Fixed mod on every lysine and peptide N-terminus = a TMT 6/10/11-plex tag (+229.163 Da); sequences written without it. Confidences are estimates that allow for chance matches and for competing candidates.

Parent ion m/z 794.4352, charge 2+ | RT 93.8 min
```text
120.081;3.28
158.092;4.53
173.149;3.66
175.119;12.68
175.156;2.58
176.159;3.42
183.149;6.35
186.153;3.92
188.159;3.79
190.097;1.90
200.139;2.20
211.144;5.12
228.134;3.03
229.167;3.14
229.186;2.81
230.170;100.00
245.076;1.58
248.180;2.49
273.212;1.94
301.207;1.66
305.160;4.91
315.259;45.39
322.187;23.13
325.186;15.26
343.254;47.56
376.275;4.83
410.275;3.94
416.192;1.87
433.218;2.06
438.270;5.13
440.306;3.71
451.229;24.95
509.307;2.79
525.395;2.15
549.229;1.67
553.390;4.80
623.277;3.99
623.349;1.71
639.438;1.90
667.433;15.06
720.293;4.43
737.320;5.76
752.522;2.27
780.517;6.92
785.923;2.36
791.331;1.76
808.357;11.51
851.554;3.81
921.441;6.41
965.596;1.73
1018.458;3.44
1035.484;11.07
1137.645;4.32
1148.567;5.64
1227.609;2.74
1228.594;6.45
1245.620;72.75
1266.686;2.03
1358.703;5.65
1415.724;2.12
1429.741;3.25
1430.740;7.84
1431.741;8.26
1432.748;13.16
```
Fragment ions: 175.119 (y1), 322.187 (y2), 451.229 (y3), 623.277 (y5), 737.320 (y6), 808.357 (y7), 921.441 (y8), 1035.484 (y9), 1148.567 (y10), 1245.620 (y11), 343.254 (b1), 440.306 (b2), 553.390 (b3), 667.433 (b4), 780.517 (b5), 851.554 (b6), 965.596 (b7), 1137.645 (b9), 1266.686 (b10), 158.092 (y1-NH3), 305.160 (y2-NH3), 433.218 (y3-H2O), 549.229 (y4-NH3), 720.293 (y6-NH3), 791.331 (y7-NH3), 1018.458 (y9-NH3), 1227.609 (y11-H2O), 1228.594 (y11-NH3), 315.259 (a1), 525.395 (a3), 639.438 (a4), 752.522 (a5), 785.923 (precursor-NH3 2+), 183.149 (internal PL-CO), 200.139 (internal LN-CO), 211.144 (internal PL), 228.134 (internal LN), 245.076 (internal DE), 325.186 (internal PLN), 438.270 (internal PLNI), 509.307 (internal PLNIA), 623.349 (internal PLNIAN), 120.081 (Imm-F), 230.170 (intact tag)
Peptide call: LPLNIANGDEFR
Confidence: confident
Molecular formula: C68[13C]4H115N18[15N]O21 | Share of listed intensity explained: 86% | Bonds covered: 10 of 11 | Measured neutral mass: 1586.856 Da | Residues the ladder does not order: G8-D9

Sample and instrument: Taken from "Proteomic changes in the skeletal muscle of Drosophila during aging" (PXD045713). The sample is from Drosophila melanogaster. Sample details: run type: fraction series; strain: w1118; material: thorax (skeletal muscle), male; mixed conditions: age 1 week and 8 weeks; fraction: 1. Digested with trypsin. Spectra from Orbitrap Fusion, fragmentation method HCD.